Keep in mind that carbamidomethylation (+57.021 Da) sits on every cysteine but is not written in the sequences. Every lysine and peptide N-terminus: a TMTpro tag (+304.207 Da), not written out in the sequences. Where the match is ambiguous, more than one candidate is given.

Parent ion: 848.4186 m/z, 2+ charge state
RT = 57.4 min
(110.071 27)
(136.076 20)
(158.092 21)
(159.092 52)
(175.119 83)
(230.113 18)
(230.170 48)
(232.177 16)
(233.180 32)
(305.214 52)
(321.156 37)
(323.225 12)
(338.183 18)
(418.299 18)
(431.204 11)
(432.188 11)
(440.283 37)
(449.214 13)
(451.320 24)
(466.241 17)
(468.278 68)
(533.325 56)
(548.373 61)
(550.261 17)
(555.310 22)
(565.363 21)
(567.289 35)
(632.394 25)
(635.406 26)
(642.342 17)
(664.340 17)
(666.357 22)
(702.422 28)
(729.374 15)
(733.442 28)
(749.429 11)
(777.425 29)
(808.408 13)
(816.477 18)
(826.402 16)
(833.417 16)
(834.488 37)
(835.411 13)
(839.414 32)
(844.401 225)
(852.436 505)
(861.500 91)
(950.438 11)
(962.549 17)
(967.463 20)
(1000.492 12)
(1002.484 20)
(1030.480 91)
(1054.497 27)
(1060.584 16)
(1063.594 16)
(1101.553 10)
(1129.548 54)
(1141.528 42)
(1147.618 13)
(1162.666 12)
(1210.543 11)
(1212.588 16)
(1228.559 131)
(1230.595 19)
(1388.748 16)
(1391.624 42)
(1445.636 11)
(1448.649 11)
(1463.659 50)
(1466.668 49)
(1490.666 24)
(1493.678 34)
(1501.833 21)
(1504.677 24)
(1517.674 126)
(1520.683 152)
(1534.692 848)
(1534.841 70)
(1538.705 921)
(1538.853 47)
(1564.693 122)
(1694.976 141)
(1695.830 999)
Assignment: YSSSDWVTQYR (0.99)
Modifications: only the fixed ones
Formula: C70[13C]7H111N17[15N]2O24
Calculated monoisotopic mass: 1694.8225 Da
Precursor error: +0.1 ppm
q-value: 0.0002
Protein: Contactin associated protein 2 (Cntnap2, A0A8I6GH02)
Species: Rattus norvegicus
Measured neutral mass: 1694.823 Da
Labelled peaks: 175.119: y1 | 338.183: y2 | 466.241: y3 | 567.289: y4 | 666.357: y5 | 852.436: y6 | 967.463: y7 | 1054.497: y8 | 1141.528: y9 | 1228.559: y10 | 468.278: b1 | 555.310: b2 | 642.342: b3 | 729.374: b4 | 844.401: b5 | 1030.480: b6 | 1129.548: b7 | 1230.595: b8 | 158.092: y1-NH3 | 321.156: y2-NH3 | 449.214: y3-NH3 | 550.261: y4-NH3 | 835.411: y6-NH3 | 950.438: y7-NH3 | 1210.543: y10-H2O | 1212.588: b8-H2O | 440.283: a1 | 1002.484: a6 | 1101.553: a7 | 839.414: precursor-H2O^2 | 1695.830: precursor | 136.076: imm(Y) | 159.092: imm(W) | 305.214: cleaved tag
Probably mixed in: LDVTTPESPK (2+, m/z 847.99): 451.320: y1 | 533.325: b2 | 548.373: y2 | 632.394: b3 | 635.406: y3 | 733.442: b4 | 834.488: b5 | 861.500: y5 | 962.549: y6 | 1060.584: b7 | 1063.594: y7 | 1147.618: b8 | 1162.666: y8

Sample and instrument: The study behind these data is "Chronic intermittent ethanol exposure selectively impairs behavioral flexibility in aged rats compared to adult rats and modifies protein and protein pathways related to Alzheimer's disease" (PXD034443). This sample is of Rattus norvegicus origin. The sample: material: hippocampus; time: aged (70 weeks old at start); tmt mix: ethanol gavage and water gavage rats; fraction: 1. Digestion enzyme: trypsin. MS/MS acquired on Q Exactive HF.